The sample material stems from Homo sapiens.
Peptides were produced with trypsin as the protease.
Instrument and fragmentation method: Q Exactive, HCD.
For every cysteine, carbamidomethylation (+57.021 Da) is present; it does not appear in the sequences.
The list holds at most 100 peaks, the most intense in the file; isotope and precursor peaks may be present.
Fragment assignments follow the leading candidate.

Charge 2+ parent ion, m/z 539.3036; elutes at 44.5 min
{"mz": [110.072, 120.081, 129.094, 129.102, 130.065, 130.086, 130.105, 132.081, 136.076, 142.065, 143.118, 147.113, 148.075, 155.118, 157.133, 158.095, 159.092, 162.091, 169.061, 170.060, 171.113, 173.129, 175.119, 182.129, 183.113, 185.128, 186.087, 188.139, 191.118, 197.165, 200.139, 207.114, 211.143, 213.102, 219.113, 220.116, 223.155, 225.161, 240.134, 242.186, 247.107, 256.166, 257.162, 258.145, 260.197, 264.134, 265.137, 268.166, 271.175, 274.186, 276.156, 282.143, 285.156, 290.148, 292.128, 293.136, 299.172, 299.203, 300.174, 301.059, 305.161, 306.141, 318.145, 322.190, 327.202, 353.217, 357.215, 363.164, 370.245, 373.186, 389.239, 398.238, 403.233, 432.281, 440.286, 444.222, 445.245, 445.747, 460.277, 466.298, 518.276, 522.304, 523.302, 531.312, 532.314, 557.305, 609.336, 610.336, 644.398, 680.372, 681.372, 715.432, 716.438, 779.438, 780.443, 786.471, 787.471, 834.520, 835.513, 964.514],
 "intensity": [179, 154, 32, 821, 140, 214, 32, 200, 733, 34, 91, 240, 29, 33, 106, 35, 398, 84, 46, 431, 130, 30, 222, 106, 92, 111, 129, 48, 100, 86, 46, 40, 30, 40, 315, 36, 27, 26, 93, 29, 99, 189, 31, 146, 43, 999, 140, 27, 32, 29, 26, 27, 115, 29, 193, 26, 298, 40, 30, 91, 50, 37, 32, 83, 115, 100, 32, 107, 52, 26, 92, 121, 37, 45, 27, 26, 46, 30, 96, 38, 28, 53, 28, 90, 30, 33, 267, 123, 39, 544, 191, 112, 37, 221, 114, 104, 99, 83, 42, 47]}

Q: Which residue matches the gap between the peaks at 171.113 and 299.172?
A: Gap of 128.059 observed, consistent with residue mass 128.059 for glutamine (Q).

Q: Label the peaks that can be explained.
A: 175.12 -> y1 +R; 322.19 -> y2 +F; 522.30 -> y4 +SL; 609.34 -> y5 +S; 680.37 -> y6 +A; 779.44 -> y7 +V; 964.51 -> y9 +GQ; 171.11 -> b2 +LG; 299.17 -> b3 +Q; 398.24 -> b4 +V; 158.10 -> y1-NH3; 305.16 -> y2-NH3; 445.25 -> y8-H2O 2+; 282.14 -> b3-NH3; 143.12 -> a2; 271.18 -> a3; 370.25 -> a4; 240.13 -> internal VAS-H2O; 258.15 -> internal VAS; 285.16 -> internal GQV; 120.08 -> imm. F; 300.17 -> b3 M+1; 445.75 -> y8-H2O 2+ M+1; 523.30 -> y4 M+1; 610.34 -> y5 M+1; 681.37 -> y6 M+1; 780.44 -> y7 M+1

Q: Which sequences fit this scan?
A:
- LGQVASSLFR - 0.99

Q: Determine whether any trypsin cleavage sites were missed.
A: There are none.

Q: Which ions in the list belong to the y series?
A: y1, y2, y4, y5, y6, y7 and y9.

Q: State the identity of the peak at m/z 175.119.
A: The peak at m/z 175.119 is assigned to y1, which represents the last residue (R), charge 1+.